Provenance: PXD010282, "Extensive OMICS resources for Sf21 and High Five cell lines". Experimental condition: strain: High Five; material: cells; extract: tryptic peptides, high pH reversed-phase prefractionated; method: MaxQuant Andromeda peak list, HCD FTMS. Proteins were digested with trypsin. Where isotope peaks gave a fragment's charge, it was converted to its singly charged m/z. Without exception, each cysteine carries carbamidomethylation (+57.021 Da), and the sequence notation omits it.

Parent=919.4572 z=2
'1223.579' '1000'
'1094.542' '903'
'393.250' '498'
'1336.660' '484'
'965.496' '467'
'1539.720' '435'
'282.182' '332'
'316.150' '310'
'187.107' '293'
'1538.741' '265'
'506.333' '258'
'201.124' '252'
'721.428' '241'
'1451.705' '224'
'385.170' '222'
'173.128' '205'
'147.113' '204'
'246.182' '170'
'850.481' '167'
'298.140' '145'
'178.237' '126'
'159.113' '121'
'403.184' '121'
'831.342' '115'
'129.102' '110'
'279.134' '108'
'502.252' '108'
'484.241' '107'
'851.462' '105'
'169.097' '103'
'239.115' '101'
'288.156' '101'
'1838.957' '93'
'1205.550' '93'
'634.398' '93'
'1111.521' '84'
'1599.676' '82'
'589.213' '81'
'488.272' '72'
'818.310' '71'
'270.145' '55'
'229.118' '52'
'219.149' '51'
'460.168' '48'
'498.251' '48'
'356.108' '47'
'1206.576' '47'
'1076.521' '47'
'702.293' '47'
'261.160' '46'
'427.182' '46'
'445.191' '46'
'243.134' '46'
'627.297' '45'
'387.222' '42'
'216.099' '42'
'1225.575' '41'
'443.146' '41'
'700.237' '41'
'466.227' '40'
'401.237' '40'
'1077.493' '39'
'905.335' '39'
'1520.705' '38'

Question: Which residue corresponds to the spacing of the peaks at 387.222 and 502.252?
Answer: Peak-to-peak difference 115.030; matches aspartate (D), residue mass 115.027.

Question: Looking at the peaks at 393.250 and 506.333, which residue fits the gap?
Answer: A difference of 113.083 is observed; it matches leucine or isoleucine (L/I), residue mass 113.084.

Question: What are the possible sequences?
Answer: VSLSDLEEDESQIFVK (0.99)

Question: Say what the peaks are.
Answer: {"y(1)-H2O": 129.102, "y(1)": 147.113, "a(2)": 159.113, "b(2)-H2O": 169.097, "int. SL-CO": 173.128, "b(2)": 187.107, "int. SL": 201.124, "int. SQ": 216.099, "int. DL": 229.118, "int. LE": 243.134, "y(2)": 246.182, "int. IF": 261.160, "int. SLS-H2O": 270.145, "b(3)-H2O": 282.182, "int. SLS": 288.156, "int. LSD-H2O": 298.140, "int. LSD": 316.150, "b(4)": 387.222, "y(3)": 393.250, "int. SLSD": 403.184, "int. SDLE": 445.191, "int. DESQ": 460.168, "b(5)-H2O": 484.241, "b(5)": 502.252, "y(4)": 506.333, "y(5)": 634.398, "y(6)": 721.428, "y(7)": 850.481, "y(8)": 965.496, "y(9)-H2O": 1076.521, "y(9)-NH3": 1077.493, "y(9)": 1094.542, "y(10)-H2O": 1205.550, "y(10)-NH3": 1206.576, "y(10)": 1223.579, "y(11)": 1336.660, "y(12)": 1451.705, "y(13)-H2O": 1520.705, "y(13)": 1538.741}

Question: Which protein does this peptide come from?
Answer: Uncharacterized protein LOC118263163 isoform X1 (LOC118263163, A0A9R0CVS5, Spodoptera frugiperda), residues 608 to 623; it is shared, with other genes numbering 1.

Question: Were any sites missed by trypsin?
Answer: There are none.

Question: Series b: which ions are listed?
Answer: b2, b4 and b5.

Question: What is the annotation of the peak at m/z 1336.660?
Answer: Ion y(11) is the peak at m/z 1336.660: the last 11 residues (LEEDESQIFVK), charge 1+.